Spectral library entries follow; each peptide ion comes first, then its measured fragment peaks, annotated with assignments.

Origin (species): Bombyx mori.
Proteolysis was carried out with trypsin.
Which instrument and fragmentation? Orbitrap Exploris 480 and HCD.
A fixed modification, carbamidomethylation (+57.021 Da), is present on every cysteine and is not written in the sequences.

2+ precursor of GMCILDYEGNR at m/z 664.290
141.10;17
147.11;8
159.09;6
161.07;18 (a2+)
169.10;16
173.13;31
175.12;21 (y1+)
186.12;7
189.07;12 (b2+)
201.12;12
204.13;29
206.10;8
243.08;17
246.13;44 (int CI-CO)
249.16;6
258.09;22
274.12;16 (int CI)
298.14;12
314.11;19
321.11;7 (a3+)
346.18;23 (y3+)
349.10;48 (b3+)
350.10;5
351.20;12
371.18;12
422.24;9
462.18;5 (b4+)
475.23;10 (y4+)
619.29;11
638.29;56 (y5+)
753.32;61 (y6+)
789.41;5
797.36;8
866.40;100 (y7+)
918.46;7
979.49;40 (y8+)
992.51;16
1139.52;21 (y9+)
1160.57;5
1231.62;5
Reliability: 99%

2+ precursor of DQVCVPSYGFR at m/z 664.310
147.11;15
155.12;10
169.10;11
171.11;12
173.13;15
175.12;31 (y1+)
181.10;10
183.11;14
183.15;14
199.11;18
211.14;13
227.07;12 (b2-NH3+)
240.13;9
244.09;73 (b2+)
260.11;9
323.17;20
341.18;17
343.16;15 (b3+)
385.22;10
412.18;10
422.24;14
429.22;9
461.28;24
608.33;14
673.36;48
726.36;80 (y6+)
769.43;100
802.41;28
825.43;20 (y7+)
826.44;13
870.48;39
887.46;9
915.49;26
985.46;56 (y8+)
1017.55;41
1028.58;10
1084.53;27 (y9+)
1115.60;14
1118.60;55
1215.66;10
Reliability: 99%

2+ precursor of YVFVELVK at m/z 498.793
119.05;2
120.08;14 (immonium F)
128.11;3
129.10;7 (y1-H2O+)
130.09;5 (y1-NH3+)
136.08;100 (immonium Y)
147.11;11 (y1+)
169.10;3
175.12;4
187.11;5
190.12;3
213.16;2 (int LV)
219.15;10 (int VF-CO)
229.12;3 (int VE)
229.15;2 (y2-NH3+)
235.14;67 (a2+)
239.14;3
243.13;4 (int EL)
246.18;7 (y2+)
247.14;15 (int VF)
263.14;10 (b2+)
342.20;7 (int VEL)
359.27;7 (y3+)
376.19;24 (int FVE)
404.19;4
446.24;2
451.23;2
461.28;4
470.30;2 (y4-H2O+)
475.26;4 (int VFVE)
481.31;2
488.31;9 (y4+)
489.27;13 (int FVEL)
551.27;2
560.35;3
587.38;7 (y5+)
588.35;4
734.45;35 (y6+)
819.38;2
833.52;6 (y7+)
Reliability: 99%

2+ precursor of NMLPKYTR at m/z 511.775
110.07;19
120.08;10
129.10;29
130.09;8
136.08;15 (immonium Y)
147.11;15
166.06;4
170.09;27
175.12;20 (y1+)
199.18;9
214.08;4
218.10;40 (a2+)
226.16;6 (int PK)
229.06;4 (b2-NH3+)
232.14;5
246.09;34 (b2+)
251.15;13
260.20;6
272.17;11
288.20;5
332.69;16 (y5++)
354.65;6
359.18;11 (b3+)
365.24;8
389.23;6 (y6++)
439.23;7 (y3+)
459.75;6
484.29;4
503.26;5 (prec-NH3++)
554.31;6
567.32;7 (y4+)
642.28;5
644.29;6
647.36;6 (y5-NH3+)
664.38;100 (y5+)
708.29;5
708.43;7
738.43;6
777.46;20 (y6+)
797.45;15
Reliability: 99%